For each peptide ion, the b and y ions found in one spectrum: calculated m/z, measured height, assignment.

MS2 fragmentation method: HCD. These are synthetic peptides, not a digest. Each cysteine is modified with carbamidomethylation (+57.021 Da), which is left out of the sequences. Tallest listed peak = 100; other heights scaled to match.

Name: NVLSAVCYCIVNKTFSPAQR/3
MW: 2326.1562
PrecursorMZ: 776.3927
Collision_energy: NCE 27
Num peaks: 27
175.119 3 y(1)
214.119 40 b(2)
327.203 19 b(3)
414.235 4 b(4)
471.267 8 y(4)
485.272 2 b(5)
524.780 3 y(9)++
558.299 8 y(5)
574.315 3 y(10)++
584.340 3 b(6)
705.368 11 y(6)
710.872 4 y(12)++
792.404 13 y(13)++
806.416 7 y(7)
872.419 32 y(14)++
885.439 2 b(15)++
921.953 31 y(15)++
934.510 4 y(8)
957.472 26 y(16)++
977.482 2 b(17)++
1000.988 80 y(17)++
1013.000 4 b(18)++
1048.553 11 y(9)
1057.530 100 y(18)++
1067.465 2 b(9)
1147.622 5 y(10)
1420.737 2 y(12)

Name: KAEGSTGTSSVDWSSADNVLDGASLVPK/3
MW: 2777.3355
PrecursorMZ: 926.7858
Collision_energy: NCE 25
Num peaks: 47
147.113 6 y(1)
200.139 1 b(2)
244.166 100 y(2)
329.182 4 b(3)
343.234 18 y(3)
386.203 1 b(4)
456.318 2 y(4)
473.235 3 b(5)
543.350 11 y(5)
560.759 4 b(12)++
574.283 5 b(6)
614.387 3 y(6)
631.305 3 b(7)
653.799 9 b(13)++
671.409 13 y(7)
693.367 1 y(14)++
697.315 5 b(14)++
732.352 8 b(8)
776.350 1 b(16)++
786.436 23 y(8)
819.384 4 b(9)
829.923 2 y(16)++
833.863 6 b(17)++
890.885 9 b(18)++
899.520 51 y(9)
906.416 5 b(10)
940.419 31 b(19)++
996.961 3 b(20)++
998.588 8 y(10)
1005.485 12 b(11)
1054.474 2 b(21)++
1082.985 2 b(22)++
1112.631 7 y(11)
1118.504 3 b(23)++
1120.512 21 b(12)
1162.020 3 b(24)++
1218.562 1 b(25)++
1227.658 12 y(12)
1268.096 3 b(26)++
1298.695 6 y(13)
1306.591 10 b(13)
1385.727 7 y(14)
1393.623 6 b(14)
1472.759 5 y(15)
1480.655 2 b(15)
1551.692 2 b(16)
1666.719 1 b(17)

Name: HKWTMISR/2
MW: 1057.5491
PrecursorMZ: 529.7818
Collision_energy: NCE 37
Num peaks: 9
175.119 18 y(1)
262.151 2 y(2)
266.161 18 b(2)
452.240 2 b(3)
461.252 6 y(7)++
506.276 6 y(4)
607.323 31 y(5)
793.403 100 y(6)
921.497 29 y(7)

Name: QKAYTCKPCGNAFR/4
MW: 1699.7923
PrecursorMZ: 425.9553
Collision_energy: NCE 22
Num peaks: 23
175.119 15 y(1)
197.116 10 y(3)++
296.658 6 b(5)++
322.187 56 y(2)
370.504 11 y(9)+++
393.224 68 y(3)
398.851 7 b(10)+++
404.187 13 y(10)+++
411.190 21 y(7)++
475.237 43 y(8)++
489.247 7 b(8)++
507.267 22 y(4)
524.919 24 y(13)+++
555.253 100 y(9)++
564.289 19 y(5)
597.773 22 b(10)++
605.776 70 y(10)++
654.795 9 b(11)++
687.308 17 y(11)++
690.313 3 b(12)++
722.827 22 y(12)++
724.320 6 y(6)
821.372 36 y(7)

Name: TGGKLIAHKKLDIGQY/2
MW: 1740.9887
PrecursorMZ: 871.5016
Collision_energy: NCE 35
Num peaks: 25
159.076 14 b(2)
182.081 21 y(1)
216.098 8 b(3)
310.140 10 y(2)
344.193 52 b(4)
457.277 100 b(5)
570.361 41 b(6)
574.369 9 b(11)++
631.883 32 b(12)++
641.398 22 b(7)
688.425 40 b(13)++
708.356 7 y(6)
716.935 17 b(14)++
778.457 33 b(8)
780.965 28 b(15)++
836.451 29 y(7)
906.552 22 b(9)
964.546 23 y(8)
1034.647 11 b(10)
1101.605 18 y(9)
1147.731 8 b(11)
1172.642 27 y(10)
1262.758 21 b(12)
1285.726 19 y(11)
1398.810 12 y(12)

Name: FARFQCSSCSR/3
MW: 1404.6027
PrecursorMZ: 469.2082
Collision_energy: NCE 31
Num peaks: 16
175.119 36 y(1)
219.113 6 b(2)
255.110 9 y(4)++
262.151 16 y(2)
325.674 22 b(5)++
375.214 16 b(3)
405.689 7 b(6)++
422.182 36 y(3)
509.214 85 y(4)
522.282 17 b(4)
594.256 54 y(9)++
596.246 70 y(5)
629.774 100 y(10)++
650.341 51 b(5)
756.276 38 y(6)
810.372 9 b(6)

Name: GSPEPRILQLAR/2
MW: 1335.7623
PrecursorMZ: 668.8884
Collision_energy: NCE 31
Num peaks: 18
145.061 2 b(2)
175.119 22 y(1)
242.114 2 b(3)
246.156 2 y(2)
359.240 2 y(3)
371.156 1 b(4)
483.814 100 y(8)++
487.299 2 y(4)
489.772 1 b(9)++
581.833 1 b(11)++
596.862 10 y(10)++
600.383 2 y(5)
640.378 3 y(11)++
713.467 3 y(6)
850.478 2 b(8)
978.537 4 b(9)
1091.621 4 b(10)
1162.658 12 b(11)

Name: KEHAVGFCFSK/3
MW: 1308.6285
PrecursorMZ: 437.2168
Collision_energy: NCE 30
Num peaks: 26
147.113 15 y(1)
198.106 7 b(3)++
233.624 8 b(4)++
234.145 22 y(2)
258.145 5 b(2)
271.126 4 y(4)++
283.158 8 b(5)++
311.669 2 b(6)++
344.660 7 y(5)++
381.213 31 y(3)
385.203 6 b(7)++
395.204 32 b(3)
422.705 1 y(7)++
465.219 5 b(8)++
466.241 46 b(4)
541.244 45 y(4)
565.309 5 b(5)
582.269 2 b(10)++
591.274 3 y(10)++
622.331 5 b(6)
688.312 18 y(5)
745.334 100 y(6)
769.399 5 b(7)
844.402 10 y(7)
915.439 3 y(8)
929.430 1 b(8)